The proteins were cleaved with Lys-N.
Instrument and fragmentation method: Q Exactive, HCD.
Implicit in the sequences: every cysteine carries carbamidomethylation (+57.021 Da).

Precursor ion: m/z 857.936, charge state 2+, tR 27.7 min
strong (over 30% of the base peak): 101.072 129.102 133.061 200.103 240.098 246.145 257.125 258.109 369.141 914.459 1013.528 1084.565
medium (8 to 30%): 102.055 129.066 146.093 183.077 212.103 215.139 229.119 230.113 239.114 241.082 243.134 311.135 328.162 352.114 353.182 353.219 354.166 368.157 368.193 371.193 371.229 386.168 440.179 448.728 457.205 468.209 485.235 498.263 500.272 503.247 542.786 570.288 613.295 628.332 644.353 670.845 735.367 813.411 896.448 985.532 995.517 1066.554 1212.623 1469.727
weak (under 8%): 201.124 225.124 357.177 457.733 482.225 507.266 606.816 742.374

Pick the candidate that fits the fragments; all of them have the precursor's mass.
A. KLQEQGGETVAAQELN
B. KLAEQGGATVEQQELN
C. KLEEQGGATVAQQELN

C, i.e. KLEEQGGATVAQQELN. Matched b and y fragment ions: 8 for A, 10 for B and 19 for C.

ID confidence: near certain
Fragment assignments:
- 133.06: y1
- 246.15: y2
- 503.25: y4
- 371.23: b3
- 500.27: b4
- 628.33: b5
- 742.37: b7
- 813.41: b8
- 914.46: b9
- 457.73: b9 2+
- 1013.53: b10
- 507.27: b10 2+
- 1084.57: b11
- 542.79: b11 2+
- 1212.62: b12
- 606.82: b12 2+
- 670.85: b13 2+
- 1469.73: b14
- 735.37: b14 2+
- 229.12: y2-NH3
- 357.18: y3-H2O
- 485.24: y4-H2O
- 613.30: y5-H2O
- 353.22: b3-H2O
- 896.45: b9-H2O
- 448.73: b9-H2O 2+
- 995.52: b10-H2O
- 498.26: b10-H2O 2+
- 1066.55: b11-H2O
- 985.53: a10
- 129.07: int GA
- 200.10: int AQ
- 201.12: int TV
- 212.10: int GAT-H2O
- 215.14: int LE-CO
- 225.12: int LE-H2O
- 230.11: int GAT
- 240.10: int EQ-H2O
- 243.13: int LE
- 257.13: int QQ
- 258.11: int EQ
- 328.16: int AQQ
- 353.18: int QEL-H2O
- 368.16: int QQE-H2O
- 371.19: int QEL
- 386.17: int QQE
- 457.21: int AQQE
- 101.07: Imm-Q
- 102.06: Imm-E